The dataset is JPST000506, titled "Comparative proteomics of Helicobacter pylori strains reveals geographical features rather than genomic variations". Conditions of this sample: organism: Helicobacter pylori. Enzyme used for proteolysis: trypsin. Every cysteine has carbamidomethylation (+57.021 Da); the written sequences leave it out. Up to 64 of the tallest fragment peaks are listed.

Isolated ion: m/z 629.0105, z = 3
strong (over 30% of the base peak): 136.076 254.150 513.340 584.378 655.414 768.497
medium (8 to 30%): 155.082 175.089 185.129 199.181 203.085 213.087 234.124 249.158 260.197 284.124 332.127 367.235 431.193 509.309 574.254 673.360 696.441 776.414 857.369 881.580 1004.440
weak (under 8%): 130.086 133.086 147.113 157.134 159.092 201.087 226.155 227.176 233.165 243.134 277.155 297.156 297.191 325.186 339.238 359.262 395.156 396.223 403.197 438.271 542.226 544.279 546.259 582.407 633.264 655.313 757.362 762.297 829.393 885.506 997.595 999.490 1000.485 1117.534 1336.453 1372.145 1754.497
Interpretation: MAELEPDAFIIAAPGVIK, firm
Mods: none; Formula: C87H141N19O25S; Calculated mass: 1884.0067 Da; Share of listed intensity explained: 71%; Bond coverage: 12 of 17; From protein: tRNA hydroxylation protein P (trhP, Q9ZMR3); Location: 86-103; Neutral mass: 1884.010 Da
Fragment ions:
147.113,y_1
260.197,y_2
359.262,y_3
513.340,y_5
584.378,y_6
655.414,y_7
768.497,y_8
881.580,y_9
203.085,b_2
332.127,b_3
574.254,b_5
857.369,b_8
1004.440,b_9
1117.534,b_10
130.086,y_1-NH3
175.089,a_2
546.259,a_5
155.082,internal PG
157.134,internal IA-CO
185.129,internal IA
199.181,internal II-CO
201.087,internal AE
213.087,internal PD
227.176,internal II
243.134,internal EL
254.150,internal PGV
284.124,internal PDA
297.156,internal AAPG
325.186,internal APGV
367.235,internal PGVI
431.193,internal PDAF
544.279,internal PDAFI